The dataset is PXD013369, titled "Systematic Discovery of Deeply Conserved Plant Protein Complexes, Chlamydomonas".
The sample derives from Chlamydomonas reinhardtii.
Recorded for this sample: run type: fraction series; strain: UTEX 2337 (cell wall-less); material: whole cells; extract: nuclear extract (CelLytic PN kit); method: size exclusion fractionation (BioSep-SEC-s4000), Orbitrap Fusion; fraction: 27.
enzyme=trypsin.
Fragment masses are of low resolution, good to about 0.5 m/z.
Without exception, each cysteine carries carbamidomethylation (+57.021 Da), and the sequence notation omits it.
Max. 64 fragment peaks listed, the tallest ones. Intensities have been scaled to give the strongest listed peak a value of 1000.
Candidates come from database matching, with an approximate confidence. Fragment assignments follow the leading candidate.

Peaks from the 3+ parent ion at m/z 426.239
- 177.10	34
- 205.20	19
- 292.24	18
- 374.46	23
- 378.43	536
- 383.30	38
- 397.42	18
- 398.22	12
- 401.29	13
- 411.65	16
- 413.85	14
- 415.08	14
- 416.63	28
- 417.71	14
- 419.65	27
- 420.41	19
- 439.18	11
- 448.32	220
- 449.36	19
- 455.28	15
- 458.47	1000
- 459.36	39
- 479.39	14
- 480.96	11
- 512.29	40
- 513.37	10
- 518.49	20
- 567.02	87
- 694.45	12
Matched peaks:
m/z 378.43: y13^3
m/z 567.02: y13^2
m/z 512.29: y6
m/z 383.30: b9^2
m/z 374.46: b9-18^2
m/z 513.37: y6 isotope
Putative peptide: SGPGKPGLAGGPPGK
Certainty: 0.90
Monoisotopic mass: 1275.6935 Da
Protein match: SET domain-containing protein (CHLRE_03g164650v5, A0A2K3DWN4)
Position in protein: 8-22
Taxon: Chlamydomonas reinhardtii
Residues the ladder does not order: S1-G2, P3-A9, G10-K15